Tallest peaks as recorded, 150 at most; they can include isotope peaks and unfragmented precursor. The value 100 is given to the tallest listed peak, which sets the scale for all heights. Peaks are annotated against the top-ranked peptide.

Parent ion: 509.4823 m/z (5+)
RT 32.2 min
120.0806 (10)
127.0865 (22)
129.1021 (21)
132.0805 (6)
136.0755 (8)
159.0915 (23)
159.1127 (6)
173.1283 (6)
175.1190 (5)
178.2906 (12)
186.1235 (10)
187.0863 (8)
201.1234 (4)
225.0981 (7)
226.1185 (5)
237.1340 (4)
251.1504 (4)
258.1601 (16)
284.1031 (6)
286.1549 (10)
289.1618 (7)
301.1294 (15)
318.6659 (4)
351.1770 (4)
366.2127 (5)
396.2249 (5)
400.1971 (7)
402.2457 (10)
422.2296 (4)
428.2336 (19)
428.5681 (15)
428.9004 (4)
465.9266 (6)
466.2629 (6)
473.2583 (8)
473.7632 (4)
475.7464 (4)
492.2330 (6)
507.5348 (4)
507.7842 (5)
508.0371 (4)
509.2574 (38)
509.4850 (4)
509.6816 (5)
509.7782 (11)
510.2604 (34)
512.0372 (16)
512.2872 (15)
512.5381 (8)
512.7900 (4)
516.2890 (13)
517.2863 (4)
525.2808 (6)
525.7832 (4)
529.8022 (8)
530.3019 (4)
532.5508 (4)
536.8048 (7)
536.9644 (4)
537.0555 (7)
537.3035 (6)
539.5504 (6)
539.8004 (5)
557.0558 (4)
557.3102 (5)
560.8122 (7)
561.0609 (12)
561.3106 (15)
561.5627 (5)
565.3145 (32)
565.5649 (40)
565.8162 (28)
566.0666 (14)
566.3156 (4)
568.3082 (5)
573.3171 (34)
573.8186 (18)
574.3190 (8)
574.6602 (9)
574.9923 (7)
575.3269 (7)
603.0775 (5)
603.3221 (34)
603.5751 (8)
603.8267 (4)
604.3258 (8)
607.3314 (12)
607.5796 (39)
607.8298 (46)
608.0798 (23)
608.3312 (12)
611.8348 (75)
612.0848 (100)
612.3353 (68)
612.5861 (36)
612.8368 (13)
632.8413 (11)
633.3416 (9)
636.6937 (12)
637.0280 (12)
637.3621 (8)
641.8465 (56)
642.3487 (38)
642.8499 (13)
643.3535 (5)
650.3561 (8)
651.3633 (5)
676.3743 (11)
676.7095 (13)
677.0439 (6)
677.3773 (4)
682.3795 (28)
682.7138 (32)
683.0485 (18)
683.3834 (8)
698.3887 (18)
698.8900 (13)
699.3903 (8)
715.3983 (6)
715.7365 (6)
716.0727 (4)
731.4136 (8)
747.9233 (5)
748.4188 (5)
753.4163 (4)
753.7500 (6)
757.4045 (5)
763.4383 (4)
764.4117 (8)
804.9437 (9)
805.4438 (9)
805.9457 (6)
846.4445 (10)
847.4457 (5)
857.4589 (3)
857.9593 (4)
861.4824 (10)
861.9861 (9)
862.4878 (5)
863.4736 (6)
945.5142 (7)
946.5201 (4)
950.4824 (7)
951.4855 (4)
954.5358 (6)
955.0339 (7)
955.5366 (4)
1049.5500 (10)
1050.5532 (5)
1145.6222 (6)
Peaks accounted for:
ion	m/z
y1 +R	175.1190
y2 +N	289.1618
y3 +I	402.2457
y4 +N	516.2890
y5 +S	603.3221
y6 +K	731.4136
y6^2+	366.2127
y7 +D	846.4445
y8 +V	945.5142
y8^2+	473.2583
y9^2+ +L	529.8022
y10 +S	1145.6222
y10^2+	573.3171
y11^2+ +H	641.8465
y11^3+	428.2336
y12^2+ +L	698.3887
y12^3+	465.9266
y13^2+ +V	747.9233
y14^2+ +N	804.9437
y14^3+	536.9644
y15^2+ +L	861.4824
y17^2+ +SV	954.5358
y17^3+	636.6937
y18^3+ +H	682.3795
y19^3+ +V	715.3983
y20^3+ +N	753.4163
b2 +VW	286.1549
b3 +N	400.1971
b5^2+ +VH	318.6659
b9	1049.5500
b9^2+	525.2808
y11-H2O^2+	632.8413
a2	258.1601
prec^5+	509.4850
internal NVH	351.1770
imm(W)	159.0915
y11^3+ M+1	428.5681
y11^3+ M+2	428.9004
y12^3+ M+1	466.2629
y8^2+ M+1	473.7632
prec^5+ M+1	509.6816
b9^2+ M+1	525.7832
y9^2+ M+1	530.3019
y14^3+ M+1	537.3035
y10^2+ M+1	573.8186
y10^2+ M+2	574.3190
y5 M+1	604.3258
y11-H2O^2+ M+1	633.3416
y17^3+ M+1	637.0280
y17^3+ M+2	637.3621
y11^2+ M+1	642.3487
y11^2+ M+2	642.8499
y11^2+ M+3	643.3535
y18^3+ M+1	682.7138
y18^3+ M+2	683.0485
y18^3+ M+3	683.3834
y12^2+ M+1	698.8900
y12^2+ M+2	699.3903
y19^3+ M+1	715.7365
y19^3+ M+2	716.0727
y13^2+ M+1	748.4188
y20^3+ M+1	753.7500
y14^2+ M+1	805.4438
y14^2+ M+2	805.9457
y7 M+1	847.4457
y15^2+ M+1	861.9861
y15^2+ M+2	862.4878
y8 M+1	946.5201
y17^2+ M+1	955.0339
y17^2+ M+2	955.5366
b9 M+1	1050.5532
Candidate: VWNVHSVLNVLHSLVDKSNINR
Reliability: 99%
Elemental formula: C113H183N35O32
Explained intensity: 41%
Backbone bonds with an ion: 19 of 21
Protein: Eukaryotic translation initiation factor 3 subunit L (Eif3l, Q8QZY1)
Position in protein: 221-242
Stretches of unproven order: V1-W2, S6-V7

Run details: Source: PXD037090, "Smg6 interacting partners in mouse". Sample from Mus musculus. Recorded for this sample: material: chromatoid body from testis; genotype: Smg6 germ-cell conditional knockout (Ngn3-Cre); extract: DDX4 immunoprecipitation (chromatoid body isolation). enzyme=trypsin. The measurements used LTQ Orbitrap Elite as the mass spectrometer and HCD for fragmentation.